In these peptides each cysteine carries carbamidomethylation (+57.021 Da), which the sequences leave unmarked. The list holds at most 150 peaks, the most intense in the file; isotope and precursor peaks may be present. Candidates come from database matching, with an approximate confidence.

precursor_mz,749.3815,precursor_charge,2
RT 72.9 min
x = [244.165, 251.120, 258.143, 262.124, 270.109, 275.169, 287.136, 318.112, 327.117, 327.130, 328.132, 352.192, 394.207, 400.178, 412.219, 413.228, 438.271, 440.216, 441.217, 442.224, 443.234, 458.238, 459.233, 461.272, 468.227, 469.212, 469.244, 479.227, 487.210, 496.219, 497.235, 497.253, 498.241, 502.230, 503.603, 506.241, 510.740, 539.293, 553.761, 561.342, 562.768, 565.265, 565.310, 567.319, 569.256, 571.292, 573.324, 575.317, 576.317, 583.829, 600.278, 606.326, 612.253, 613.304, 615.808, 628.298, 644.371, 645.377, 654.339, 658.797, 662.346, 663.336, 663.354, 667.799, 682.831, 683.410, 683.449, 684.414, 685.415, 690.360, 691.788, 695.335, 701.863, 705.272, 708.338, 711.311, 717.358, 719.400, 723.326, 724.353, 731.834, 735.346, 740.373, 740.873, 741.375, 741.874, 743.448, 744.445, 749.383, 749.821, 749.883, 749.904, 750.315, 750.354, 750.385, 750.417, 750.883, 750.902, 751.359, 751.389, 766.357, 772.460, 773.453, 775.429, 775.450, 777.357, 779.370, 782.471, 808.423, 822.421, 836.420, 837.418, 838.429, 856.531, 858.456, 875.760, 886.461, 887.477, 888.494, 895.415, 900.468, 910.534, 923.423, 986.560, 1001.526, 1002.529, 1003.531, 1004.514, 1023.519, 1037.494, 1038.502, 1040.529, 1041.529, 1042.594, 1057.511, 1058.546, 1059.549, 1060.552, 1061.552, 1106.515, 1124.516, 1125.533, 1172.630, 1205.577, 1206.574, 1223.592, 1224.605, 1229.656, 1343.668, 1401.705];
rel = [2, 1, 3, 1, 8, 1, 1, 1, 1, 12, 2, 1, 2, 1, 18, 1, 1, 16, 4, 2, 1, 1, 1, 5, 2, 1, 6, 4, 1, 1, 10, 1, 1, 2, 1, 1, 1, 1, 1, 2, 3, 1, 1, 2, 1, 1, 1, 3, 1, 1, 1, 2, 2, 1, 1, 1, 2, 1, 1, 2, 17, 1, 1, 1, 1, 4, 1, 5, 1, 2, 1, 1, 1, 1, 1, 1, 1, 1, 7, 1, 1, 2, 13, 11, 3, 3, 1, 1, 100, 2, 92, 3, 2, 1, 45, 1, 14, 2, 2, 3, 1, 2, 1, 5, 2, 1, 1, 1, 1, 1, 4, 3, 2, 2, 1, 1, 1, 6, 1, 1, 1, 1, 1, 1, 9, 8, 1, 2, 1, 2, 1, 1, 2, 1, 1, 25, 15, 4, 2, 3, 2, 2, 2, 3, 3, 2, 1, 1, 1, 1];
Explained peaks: y2-NH3 258.143 | b3 270.109 | y2 275.169 | b4 327.130 | b4 13C 328.132 | a5 412.219 | b5 440.216 | b5 13C 441.217 | b5 13C2 442.224 | y4 461.272 | a6 469.244 | b6-H2O 479.227 | b6 497.235 | b6 13C 498.241 | y5 575.317 | y5 13C 576.317 | y6 662.346 | y13-H2O^2 663.336 | y6 13C 663.354 | a8 695.335 | b8 723.326 | parent-H2O^2 740.373 | parent-H2O^2 13C 740.873 | parent-H2O^2 13C2 741.375 | parent-H2O^2 13C3 741.874 | parent^2 749.383 | parent^2 13C 749.883 | y7 775.429 | a9 808.423 | b9 836.420 | b9 13C 837.418 | y8-H2O 886.461 | y9 1001.526 | y9 13C 1002.529 | y9 13C2 1003.531 | b11 1037.494 | b11 13C 1038.502 | y10-H2O 1040.529 | y10-NH3 1041.529 | y10 1058.546 | y10 13C 1059.549 | y10 13C2 1060.552 | y10 13C3 1061.552 | b12-H2O 1106.515 | b12 1124.516 | b13-H2O 1205.577 | b13-H2O 13C 1206.574 | b13 1223.592 | b13 13C 1224.605 | y13 1343.668
Best hit: PGDGIGPEISNSVQK (99%)
Modifications: none; Chemical formula: C63H104N18O24; Calculated mass: 1496.7471 Da; Error: +0.9 ppm; Matched intensity: 69%; Bonds covered: 11 of 14; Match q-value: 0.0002; Peptide ends: one end was not made by the enzyme

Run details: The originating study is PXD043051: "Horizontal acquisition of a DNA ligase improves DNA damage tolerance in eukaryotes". The sample comes from Adineta vaga. The sample: material: whole animal soluble protein extract. The protease used was trypsin. Acquisition instrument: timsTOF Pro.